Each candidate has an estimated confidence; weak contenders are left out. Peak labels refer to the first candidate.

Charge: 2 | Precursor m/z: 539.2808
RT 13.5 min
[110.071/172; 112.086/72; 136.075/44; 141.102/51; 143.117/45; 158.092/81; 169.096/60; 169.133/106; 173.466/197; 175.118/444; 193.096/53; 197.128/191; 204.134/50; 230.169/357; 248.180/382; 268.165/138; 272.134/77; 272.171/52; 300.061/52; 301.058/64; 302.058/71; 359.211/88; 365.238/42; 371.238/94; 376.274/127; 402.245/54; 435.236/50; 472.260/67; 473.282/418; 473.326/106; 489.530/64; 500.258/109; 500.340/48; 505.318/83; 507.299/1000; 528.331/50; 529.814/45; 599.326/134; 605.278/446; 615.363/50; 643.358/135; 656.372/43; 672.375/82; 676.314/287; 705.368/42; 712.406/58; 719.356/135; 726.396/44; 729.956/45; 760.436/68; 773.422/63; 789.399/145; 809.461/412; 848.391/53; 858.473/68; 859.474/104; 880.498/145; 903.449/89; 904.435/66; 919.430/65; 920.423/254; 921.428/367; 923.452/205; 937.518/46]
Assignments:
175.118	y1 +R
402.245	y3 +LN
473.282	y4 +A
359.211	b1 +(+229.16)-E
605.278	b3 +MN(+0.98)
676.314	b4 +A
789.399	b5 +L
903.449	b6 +N
158.092	y1-NH3
272.134	y2-NH3
112.086	immonium R-NH3
230.169	whole tag
Matches: {"(+229.16)-EMN(+0.98)ALNR": "98%"}
Monoisotopic mass: 1076.5487 Da
Precursor error: -1.6 ppm
Share of listed intensity explained: 29%
Bonds covered: 5 of 6
Source protein: Mannan endo-1,4-beta-mannosidase A (CTHT_0000550, G0RYT9)
Residues: 405-411
Protein's organism: Chaetomium thermophilum
Neutral mass: 1076.547 Da
Order taken from the database: M2-N3

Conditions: Organism(s): Thermochaetoides thermophila. The peptides come from proteins digested with trypsin. Acquisition details: instrument Q Exactive Plus, fragmentation HCD.